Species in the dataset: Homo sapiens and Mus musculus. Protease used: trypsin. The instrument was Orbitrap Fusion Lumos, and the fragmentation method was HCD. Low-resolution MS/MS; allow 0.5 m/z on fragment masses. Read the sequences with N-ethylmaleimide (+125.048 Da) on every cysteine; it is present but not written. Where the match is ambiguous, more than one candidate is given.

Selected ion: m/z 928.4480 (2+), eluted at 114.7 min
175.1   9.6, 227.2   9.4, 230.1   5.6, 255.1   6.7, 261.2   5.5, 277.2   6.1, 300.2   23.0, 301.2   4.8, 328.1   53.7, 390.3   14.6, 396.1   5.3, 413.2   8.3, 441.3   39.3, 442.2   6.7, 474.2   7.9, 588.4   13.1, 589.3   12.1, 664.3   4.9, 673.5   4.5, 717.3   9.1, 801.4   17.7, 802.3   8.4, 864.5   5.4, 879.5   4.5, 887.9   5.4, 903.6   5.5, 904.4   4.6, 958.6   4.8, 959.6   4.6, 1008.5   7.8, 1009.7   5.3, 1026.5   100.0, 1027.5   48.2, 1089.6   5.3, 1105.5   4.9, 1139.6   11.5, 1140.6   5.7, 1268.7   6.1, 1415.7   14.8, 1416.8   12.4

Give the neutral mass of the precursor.
The m/z less the proton mass (1.00728), all multiplied by 2, is 1854.881 Da.

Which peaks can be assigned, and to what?
175.1 → y1
300.2 → a2
328.1 → b2
413.2 → a3
441.3 → b3
442.2 → b3 isotope
474.2 → y4
588.4 → b4
589.3 → y5
717.3 → b5
801.4 → y7
802.3 → y7 isotope
1008.5 → y10-18
1009.7 → y10-18 isotope
1026.5 → y10
1027.5 → y10 isotope
1139.6 → y11
1140.6 → y11 isotope
1268.7 → y12
1415.7 → y13
1416.8 → y13 isotope

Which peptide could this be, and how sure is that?
CVIFEIPGAPDDEAVR
Assignment confidence: high